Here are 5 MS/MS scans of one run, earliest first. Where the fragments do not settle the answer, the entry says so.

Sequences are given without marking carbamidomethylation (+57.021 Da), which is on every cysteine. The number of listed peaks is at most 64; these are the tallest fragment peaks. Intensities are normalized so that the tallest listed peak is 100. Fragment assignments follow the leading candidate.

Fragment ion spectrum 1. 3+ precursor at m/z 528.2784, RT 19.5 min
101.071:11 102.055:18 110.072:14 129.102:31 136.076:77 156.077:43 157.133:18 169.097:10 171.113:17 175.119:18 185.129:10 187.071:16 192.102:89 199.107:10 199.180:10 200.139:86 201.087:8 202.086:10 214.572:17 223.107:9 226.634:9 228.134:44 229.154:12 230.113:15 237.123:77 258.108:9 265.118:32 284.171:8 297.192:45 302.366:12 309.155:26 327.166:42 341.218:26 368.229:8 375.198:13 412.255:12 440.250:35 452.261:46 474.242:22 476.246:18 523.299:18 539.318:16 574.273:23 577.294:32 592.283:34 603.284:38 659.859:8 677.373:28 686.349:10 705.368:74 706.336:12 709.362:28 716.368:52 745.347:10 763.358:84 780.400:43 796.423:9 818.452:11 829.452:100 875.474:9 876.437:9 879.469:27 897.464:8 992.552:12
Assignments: 175.119 is y_1, 375.198 is y_3, 476.246 is y_4, 577.294 is y_5, 706.336 is y_6, 763.358 is y_7, 876.437 is y_8, 592.283 is b_5, 705.368 is b_6, 818.452 is b_7, 875.474 is b_8, 230.113 is y_4-NH3++, 745.347 is y_7-H2O, 574.273 is b_5-H2O, 677.373 is a_6, 102.055 is imm. E, 136.076 is imm. Y
Shortlist:
  RNYGTLIGETTAER via the M+2 peak - high
Elemental formula: C66H109N21O24
Species: Legionella pneumophila

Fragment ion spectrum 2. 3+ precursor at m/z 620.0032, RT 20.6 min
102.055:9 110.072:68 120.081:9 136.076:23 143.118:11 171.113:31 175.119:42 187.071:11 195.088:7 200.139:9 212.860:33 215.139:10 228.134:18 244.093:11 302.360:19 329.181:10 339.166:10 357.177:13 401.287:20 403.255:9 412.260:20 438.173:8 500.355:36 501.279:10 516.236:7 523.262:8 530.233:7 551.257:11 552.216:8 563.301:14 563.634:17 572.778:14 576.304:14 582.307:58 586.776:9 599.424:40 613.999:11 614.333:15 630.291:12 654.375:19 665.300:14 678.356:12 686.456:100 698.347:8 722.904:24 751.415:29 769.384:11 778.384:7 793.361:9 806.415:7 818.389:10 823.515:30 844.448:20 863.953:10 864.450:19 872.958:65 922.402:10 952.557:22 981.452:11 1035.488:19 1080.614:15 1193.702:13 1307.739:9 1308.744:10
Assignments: 175.119 is y_1, 401.287 is y_3, 500.355 is y_4, 599.424 is y_5, 686.456 is y_6, 823.515 is y_7, 412.260 is y_7++, 952.557 is y_8, 1080.614 is y_9, 1193.702 is y_10, 1307.739 is y_11, 654.375 is y_11++, 722.904 is y_12++, 751.415 is y_13++, 844.448 is y_15++, 563.301 is y_15+++, 872.958 is y_16++, 582.307 is y_16+++, 171.113 is b_2, 228.134 is b_3, 357.177 is b_4, 551.257 is b_6, 665.300 is b_7, 778.384 is b_8, 1035.488 is b_10, 586.776 is b_11++, 630.291 is b_12++, 403.255 is y_7-H2O++, 863.953 is y_16-H2O++, 864.450 is y_16-NH3++, 339.166 is b_4-H2O, 143.118 is a_2, 200.139 is a_3, 329.181 is a_4, 523.262 is a_6, 613.999 is parent-H2O+++, 614.333 is parent-NH3+++, 187.071 is int. GE, 195.088 is int. GH, 244.093 is int. GGE, 438.173 is int. EGHN, 102.055 is imm. E, 110.072 is imm. H, 563.634 is y_15+++ iso1, 1308.744 is y_11 iso1
Shortlist:
  IGGEGHNLQEHSVVLIR - very high
Elemental formula: C80H132N26O25
Species: Legionella pneumophila
Termini: one end was not made by the enzyme

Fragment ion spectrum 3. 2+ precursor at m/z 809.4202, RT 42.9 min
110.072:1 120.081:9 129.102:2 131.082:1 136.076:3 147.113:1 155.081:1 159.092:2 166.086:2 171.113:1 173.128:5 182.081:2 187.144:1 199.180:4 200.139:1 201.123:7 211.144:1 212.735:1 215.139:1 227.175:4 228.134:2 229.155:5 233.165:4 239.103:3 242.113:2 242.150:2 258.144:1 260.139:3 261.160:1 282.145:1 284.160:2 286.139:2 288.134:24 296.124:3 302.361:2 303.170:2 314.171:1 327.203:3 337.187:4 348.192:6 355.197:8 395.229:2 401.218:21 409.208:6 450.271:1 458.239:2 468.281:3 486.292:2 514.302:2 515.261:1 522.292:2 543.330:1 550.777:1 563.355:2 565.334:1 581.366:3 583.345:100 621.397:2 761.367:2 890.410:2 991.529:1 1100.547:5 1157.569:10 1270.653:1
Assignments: 147.113 is y_1, 761.367 is y_6, 890.410 is y_7, 550.777 is y_9++, 1157.569 is y_10, 1270.653 is y_11, 201.123 is b_2, 348.192 is b_3, 129.102 is y_1-H2O, 258.144 is y_2-H2O, 173.128 is a_2, 120.081 is imm. F
Shortlist:
  SIFIGPLENELEEK - high
Elemental formula: C73H116N16O25
Species: Legionella pneumophila
Termini: one end was not made by the enzyme

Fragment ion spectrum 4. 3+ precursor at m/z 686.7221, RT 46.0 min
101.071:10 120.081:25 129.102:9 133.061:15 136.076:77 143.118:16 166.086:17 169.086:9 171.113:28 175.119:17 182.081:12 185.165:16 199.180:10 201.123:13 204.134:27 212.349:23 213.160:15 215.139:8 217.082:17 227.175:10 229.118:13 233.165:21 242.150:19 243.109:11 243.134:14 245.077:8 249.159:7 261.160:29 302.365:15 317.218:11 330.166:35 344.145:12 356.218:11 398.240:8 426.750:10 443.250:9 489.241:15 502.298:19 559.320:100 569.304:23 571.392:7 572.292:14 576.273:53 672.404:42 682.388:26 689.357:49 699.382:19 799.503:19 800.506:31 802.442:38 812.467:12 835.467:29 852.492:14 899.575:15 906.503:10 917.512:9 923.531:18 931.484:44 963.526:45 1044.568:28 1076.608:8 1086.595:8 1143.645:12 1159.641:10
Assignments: 852.492 is y_8, 426.750 is y_8++, 923.531 is y_9, 129.102 is y_1-H2O, 201.123 is y_2-NH3, 835.467 is y_8-NH3, 906.503 is y_9-NH3, 136.076 is imm. Y
Shortlist:
  TTLTAAITTIM(+15.99)AKKYGGTAK via the M+1 peak - low

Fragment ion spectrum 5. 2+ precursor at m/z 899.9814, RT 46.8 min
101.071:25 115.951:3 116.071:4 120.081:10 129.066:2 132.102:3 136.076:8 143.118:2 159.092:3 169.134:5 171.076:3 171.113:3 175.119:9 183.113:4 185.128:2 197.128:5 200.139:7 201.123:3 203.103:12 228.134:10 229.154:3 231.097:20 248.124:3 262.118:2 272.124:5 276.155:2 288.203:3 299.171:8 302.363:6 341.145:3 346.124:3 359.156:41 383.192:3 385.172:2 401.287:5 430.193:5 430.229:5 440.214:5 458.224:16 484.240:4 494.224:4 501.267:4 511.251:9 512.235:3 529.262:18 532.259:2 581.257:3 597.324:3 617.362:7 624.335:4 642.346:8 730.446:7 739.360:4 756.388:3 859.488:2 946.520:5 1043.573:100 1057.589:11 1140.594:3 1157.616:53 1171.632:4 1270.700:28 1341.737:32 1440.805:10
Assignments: 175.119 is y_1, 288.203 is y_2, 401.287 is y_3, 617.362 is y_5, 730.446 is y_6, 859.488 is y_7, 946.520 is y_8, 1043.573 is y_9, 1157.616 is y_10, 1270.700 is y_11, 1341.737 is y_12, 1440.805 is y_13, 231.097 is b_2, 359.156 is b_3, 458.224 is b_4, 529.262 is b_5, 642.346 is b_6, 756.388 is b_7, 1140.594 is y_10-NH3, 341.145 is b_3-H2O, 440.214 is b_4-H2O, 511.251 is b_5-H2O, 512.235 is b_5-NH3, 624.335 is b_6-H2O, 739.360 is b_7-NH3, 203.103 is a_2, 430.229 is a_4, 501.267 is a_5, 143.118 is int. VA-CO, 171.113 is int. VA, 183.113 is int. IS-H2O, 185.128 is int. AL, 200.139 is int. QV-CO, 201.123 is int. IS, 228.134 is int. QV, 272.124 is int. E(+14.02)Q, 299.171 is int. QVA, 101.071 is imm. Q
Shortlist:
  SE(+14.02)QVALNPSEISELIR - high
Elemental formula: C77H131N21O28
Species: Legionella pneumophila

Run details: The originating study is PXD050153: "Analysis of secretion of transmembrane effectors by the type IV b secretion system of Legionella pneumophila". The sample under study is from Legionella pneumophila. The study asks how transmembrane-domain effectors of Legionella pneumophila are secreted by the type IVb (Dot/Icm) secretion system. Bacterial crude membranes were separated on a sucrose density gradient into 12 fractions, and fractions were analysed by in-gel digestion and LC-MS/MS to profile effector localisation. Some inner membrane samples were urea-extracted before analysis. The protein sample was treated with trypsin for digestion. Instrument: Q Exactive, HCD.